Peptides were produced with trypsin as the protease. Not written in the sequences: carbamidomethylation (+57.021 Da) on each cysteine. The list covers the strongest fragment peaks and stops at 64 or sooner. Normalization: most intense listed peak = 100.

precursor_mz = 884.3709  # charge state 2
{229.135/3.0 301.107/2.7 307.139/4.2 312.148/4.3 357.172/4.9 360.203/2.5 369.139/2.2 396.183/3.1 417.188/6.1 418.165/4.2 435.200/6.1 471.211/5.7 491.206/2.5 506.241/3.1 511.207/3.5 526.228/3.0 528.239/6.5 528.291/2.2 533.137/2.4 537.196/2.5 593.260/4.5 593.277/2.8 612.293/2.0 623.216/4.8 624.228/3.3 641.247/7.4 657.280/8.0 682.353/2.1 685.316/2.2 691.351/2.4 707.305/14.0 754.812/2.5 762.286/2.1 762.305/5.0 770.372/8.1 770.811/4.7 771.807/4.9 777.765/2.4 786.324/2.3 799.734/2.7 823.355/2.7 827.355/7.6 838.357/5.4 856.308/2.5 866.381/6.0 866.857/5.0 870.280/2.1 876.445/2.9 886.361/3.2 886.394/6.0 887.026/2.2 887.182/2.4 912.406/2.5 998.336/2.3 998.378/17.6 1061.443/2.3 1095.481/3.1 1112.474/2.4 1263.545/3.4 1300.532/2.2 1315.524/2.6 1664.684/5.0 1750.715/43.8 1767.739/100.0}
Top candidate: NLENGELCMNSAQCK (high, 99%)
Modifications: only the fixed ones | Theoretical neutral mass: 1766.7386 Da | Precursor error: -6.4 ppm | Cleavages seen: 13 of 14 | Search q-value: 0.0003 | Source protein: Colipase (CLPS, P04118) | Measured neutral mass: 1766.727 Da | Residues whose order the peaks leave open: C14-K15
Matched peaks: p (1767.739); y8 (998.378); y6 (707.305); b7 (770.372); b6 (657.280); y14++ (827.355); b5 (528.239); y3-H2O (417.188); y3 (435.200); b4 (471.211); y7 (838.357); y13-NH3++ (762.305); b3 (357.172); y13++ (770.811); y2 (307.139); b5-NH3 (511.207); y4 (506.241); y5 (593.277); b12-H2O (1315.524); b8-H2O (912.406); b9 (1061.443)